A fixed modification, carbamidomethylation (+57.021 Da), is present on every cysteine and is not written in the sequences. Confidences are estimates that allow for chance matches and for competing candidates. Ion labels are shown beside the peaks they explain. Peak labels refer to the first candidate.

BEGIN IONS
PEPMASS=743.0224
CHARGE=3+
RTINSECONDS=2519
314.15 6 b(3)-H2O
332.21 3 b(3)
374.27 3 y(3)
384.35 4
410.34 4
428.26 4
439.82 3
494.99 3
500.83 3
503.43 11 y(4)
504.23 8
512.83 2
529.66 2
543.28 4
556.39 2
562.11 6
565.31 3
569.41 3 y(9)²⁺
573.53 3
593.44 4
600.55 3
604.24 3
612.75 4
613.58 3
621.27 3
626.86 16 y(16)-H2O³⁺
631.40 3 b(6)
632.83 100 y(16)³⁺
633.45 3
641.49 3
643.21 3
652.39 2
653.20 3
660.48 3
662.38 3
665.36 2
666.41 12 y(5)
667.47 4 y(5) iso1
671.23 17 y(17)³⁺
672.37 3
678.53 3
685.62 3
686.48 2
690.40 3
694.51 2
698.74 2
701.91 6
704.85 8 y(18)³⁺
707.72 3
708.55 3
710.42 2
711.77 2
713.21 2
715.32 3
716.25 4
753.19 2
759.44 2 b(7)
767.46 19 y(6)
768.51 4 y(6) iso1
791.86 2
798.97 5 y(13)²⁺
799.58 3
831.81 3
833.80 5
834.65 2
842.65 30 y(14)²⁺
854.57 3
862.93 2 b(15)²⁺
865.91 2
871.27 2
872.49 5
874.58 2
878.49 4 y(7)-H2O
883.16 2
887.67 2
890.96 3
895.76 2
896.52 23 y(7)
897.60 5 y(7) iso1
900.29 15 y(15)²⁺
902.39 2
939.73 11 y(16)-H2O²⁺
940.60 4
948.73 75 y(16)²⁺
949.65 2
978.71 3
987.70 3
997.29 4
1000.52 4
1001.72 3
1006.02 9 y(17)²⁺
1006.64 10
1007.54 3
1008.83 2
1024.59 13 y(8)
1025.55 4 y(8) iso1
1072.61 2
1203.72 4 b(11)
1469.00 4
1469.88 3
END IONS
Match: DTDPDSKPFSLQETYEAKR, 0.99
Monoisotopic mass: 2226.0441 Da; Share of listed intensity explained: 65%; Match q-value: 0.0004; Order taken from the database: P8-S10, A17-R19

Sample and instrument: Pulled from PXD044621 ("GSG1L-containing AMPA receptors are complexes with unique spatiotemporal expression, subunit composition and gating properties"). The sample analysed here came from Rattus norvegicus. The sample: material: brain membranes; extract: affinity purified protein complexes, in-gel tryptic digest. Digested with trypsin. Spectra were acquired on LTQ Orbitrap Elite. Low-resolution MS/MS; allow 0.5 m/z on fragment masses.